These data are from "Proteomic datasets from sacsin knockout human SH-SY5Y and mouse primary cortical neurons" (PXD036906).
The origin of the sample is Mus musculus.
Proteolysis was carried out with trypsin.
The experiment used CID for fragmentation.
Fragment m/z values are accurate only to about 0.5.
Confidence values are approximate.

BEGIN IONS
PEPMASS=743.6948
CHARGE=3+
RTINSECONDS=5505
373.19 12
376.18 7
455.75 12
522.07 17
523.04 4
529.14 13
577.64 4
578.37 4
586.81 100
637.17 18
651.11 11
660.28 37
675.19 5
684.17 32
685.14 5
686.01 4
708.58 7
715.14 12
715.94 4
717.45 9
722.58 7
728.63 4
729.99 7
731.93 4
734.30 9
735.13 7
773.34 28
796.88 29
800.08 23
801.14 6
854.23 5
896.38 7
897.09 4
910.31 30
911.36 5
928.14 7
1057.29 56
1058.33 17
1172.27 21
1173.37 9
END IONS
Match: [TMT6plex]-DLPEPEFPFQYDPSYR
P(correct): 0.90
Elemental formula: C102[13C]4H146N21[15N]O31; Calculated mass: 2228.0629 Da; Mass error: -0.1 ppm; Intensity explained: 83%; Backbone bonds with an ion: 7 of 15; From protein: G-protein coupled receptor-associated sorting protein 2 (Gprasp2, Q8BUY8); Observed mass: 2228.063 Da; Order not shown by the fragments: D1-E4, P5-E6, P8-F9, P13-R16
Peak annotations: {"455.75": "b6^2 or y7-H2O^2", "522.07": "y4", "523.04": "y4 M+1", "529.14": "y8-H2O^2 or b7^2", "586.81": "y9^2", "637.17": "y5", "651.11": "b9^2 or y10-H2O^2", "660.28": "y10^2", "684.17": "b4", "685.14": "b4 M+1", "715.14": "b10^2", "773.34": "y12^2", "796.88": "b11^2", "800.08": "y6", "801.14": "y6 M+1", "854.23": "b12^2", "910.31": "b6", "911.36": "b6 M+1", "928.14": "y7", "1057.29": "b7", "1058.33": "b7 M+1", "1172.27": "y9", "1173.37": "y9 M+1"}